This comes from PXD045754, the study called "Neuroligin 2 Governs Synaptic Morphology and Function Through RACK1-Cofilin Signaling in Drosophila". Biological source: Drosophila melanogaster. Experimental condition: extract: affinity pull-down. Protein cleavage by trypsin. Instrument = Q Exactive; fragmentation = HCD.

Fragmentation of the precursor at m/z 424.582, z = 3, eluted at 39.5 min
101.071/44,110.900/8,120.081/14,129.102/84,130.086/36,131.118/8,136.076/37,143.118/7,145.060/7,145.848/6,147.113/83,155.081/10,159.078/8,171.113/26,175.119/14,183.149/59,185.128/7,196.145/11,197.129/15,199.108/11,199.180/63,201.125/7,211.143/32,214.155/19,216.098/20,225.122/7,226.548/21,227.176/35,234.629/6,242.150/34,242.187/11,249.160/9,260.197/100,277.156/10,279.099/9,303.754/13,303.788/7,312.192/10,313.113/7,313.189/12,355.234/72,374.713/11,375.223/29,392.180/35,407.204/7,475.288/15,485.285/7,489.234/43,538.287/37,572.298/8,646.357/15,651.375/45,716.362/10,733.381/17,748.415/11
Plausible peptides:
  LIQLASGNTNLK, probability 99%
Modifications: none; Molecular formula: C55H98N16O18; Explained intensity: 48%; Backbone bonds with an ion: 7 of 11; Stretches of unproven order: L4-A5, G7-N8, T9-N10
Assignments: 101.071 is imm Q, 129.102 is y1-H2O, 130.086 is y1-NH3, 147.113 is y1, 199.180 is a2, 216.098 is ASG internal, 227.176 is b2, 242.187 is y2-H2O, 260.197 is y2, 313.189 is QLA internal, 355.234 is b3, 475.288 is y4, 572.298 is y5-NH3, 646.357 is y6, 716.362 is y7-NH3, 733.381 is y7